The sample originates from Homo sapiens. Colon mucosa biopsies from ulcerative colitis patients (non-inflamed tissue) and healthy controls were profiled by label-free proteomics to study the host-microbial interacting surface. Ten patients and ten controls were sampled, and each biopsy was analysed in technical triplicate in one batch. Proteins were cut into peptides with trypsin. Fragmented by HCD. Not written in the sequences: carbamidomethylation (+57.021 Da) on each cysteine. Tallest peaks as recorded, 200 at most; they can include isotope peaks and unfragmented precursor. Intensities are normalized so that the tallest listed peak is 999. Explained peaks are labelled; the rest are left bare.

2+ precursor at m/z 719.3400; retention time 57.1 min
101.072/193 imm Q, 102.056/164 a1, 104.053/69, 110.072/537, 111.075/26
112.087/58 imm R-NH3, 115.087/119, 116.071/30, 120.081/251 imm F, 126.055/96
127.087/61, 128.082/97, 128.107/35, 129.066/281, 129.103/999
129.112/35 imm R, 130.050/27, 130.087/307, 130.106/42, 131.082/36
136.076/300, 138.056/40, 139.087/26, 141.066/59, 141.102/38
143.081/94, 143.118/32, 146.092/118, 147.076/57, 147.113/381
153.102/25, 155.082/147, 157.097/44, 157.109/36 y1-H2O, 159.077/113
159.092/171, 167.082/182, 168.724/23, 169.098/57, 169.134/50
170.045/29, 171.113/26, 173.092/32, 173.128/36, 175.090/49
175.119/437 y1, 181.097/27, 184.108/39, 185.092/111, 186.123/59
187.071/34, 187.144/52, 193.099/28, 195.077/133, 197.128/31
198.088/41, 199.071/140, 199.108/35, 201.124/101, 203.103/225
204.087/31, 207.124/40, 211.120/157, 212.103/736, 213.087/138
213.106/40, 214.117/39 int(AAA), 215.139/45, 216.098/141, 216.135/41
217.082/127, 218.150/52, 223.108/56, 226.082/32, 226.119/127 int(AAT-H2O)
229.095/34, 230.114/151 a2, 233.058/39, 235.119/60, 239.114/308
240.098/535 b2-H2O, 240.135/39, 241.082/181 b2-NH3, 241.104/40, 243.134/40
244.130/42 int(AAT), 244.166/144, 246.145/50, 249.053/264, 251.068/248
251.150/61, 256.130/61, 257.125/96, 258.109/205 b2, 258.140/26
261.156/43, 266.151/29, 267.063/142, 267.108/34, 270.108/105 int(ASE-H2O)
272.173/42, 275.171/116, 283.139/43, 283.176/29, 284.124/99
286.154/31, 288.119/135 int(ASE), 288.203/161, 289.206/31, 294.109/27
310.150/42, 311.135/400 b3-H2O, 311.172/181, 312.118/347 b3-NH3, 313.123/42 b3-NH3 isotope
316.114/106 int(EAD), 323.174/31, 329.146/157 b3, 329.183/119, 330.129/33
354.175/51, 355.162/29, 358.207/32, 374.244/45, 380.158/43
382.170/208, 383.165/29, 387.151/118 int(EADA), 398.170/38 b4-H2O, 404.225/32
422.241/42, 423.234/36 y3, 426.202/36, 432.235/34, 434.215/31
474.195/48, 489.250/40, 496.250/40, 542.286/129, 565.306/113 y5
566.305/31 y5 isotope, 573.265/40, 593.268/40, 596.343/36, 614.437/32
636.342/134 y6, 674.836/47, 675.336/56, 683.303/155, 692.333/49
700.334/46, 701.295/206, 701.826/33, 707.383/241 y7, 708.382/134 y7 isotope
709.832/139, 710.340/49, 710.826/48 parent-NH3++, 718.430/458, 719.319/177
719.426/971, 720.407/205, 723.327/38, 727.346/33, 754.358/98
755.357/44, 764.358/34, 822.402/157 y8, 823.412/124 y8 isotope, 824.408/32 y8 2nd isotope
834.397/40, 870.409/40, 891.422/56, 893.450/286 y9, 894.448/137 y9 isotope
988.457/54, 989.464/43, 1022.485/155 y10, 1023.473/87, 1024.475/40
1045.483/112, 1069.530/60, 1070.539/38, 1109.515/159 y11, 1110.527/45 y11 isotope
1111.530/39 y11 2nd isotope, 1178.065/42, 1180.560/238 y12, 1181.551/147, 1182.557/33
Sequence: Q(+0.98)QASEADAAAATFR (65%); alternatively QQ(+0.98)ASEADAAAATFR (25%)
Too few site-determining ions to place the modification firmly.
Organism: Homo sapiens